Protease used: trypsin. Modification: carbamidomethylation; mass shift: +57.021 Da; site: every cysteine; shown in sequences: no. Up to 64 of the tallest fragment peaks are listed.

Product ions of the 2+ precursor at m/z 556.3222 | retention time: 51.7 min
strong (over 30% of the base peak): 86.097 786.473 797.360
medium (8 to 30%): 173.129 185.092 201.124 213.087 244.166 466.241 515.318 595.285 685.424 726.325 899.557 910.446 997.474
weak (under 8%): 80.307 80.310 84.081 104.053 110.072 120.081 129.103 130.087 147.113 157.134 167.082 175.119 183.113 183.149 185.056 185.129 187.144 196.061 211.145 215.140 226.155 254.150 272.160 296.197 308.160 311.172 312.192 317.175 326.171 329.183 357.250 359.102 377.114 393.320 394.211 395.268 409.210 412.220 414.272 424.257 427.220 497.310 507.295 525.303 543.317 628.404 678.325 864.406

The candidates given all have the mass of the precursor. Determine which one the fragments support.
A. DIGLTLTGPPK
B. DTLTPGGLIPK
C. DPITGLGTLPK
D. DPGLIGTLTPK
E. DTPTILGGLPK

Answer: C, DPITGLGTLPK. Count of matched b and y ions: 2 for A, 3 for B, 11 for C, 4 for D and 4 for E.

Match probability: 0.99
Peaks accounted for:
immonium K-NH3	84.081
immonium L/I	86.097
y1-H2O+	129.103
y1-NH3+	130.087
y1+	147.113
internal PI-CO	183.149
a2+	185.092
internal IT-CO	187.144
internal PI	211.145
b2+	213.087
internal IT	215.140
y2-H2O+	226.155
y2+	244.166
internal ITG-H2O	254.150
internal ITG	272.160
b3-H2O+	308.160
internal PIT	312.192
b3+	326.171
internal TGLG	329.183
y3+	357.250
b4-H2O+	409.210
b4+	427.220
y5-H2O+	497.310
y5+	515.318
y6+	628.404
y7+	685.424
y8+	786.473
y9+	899.557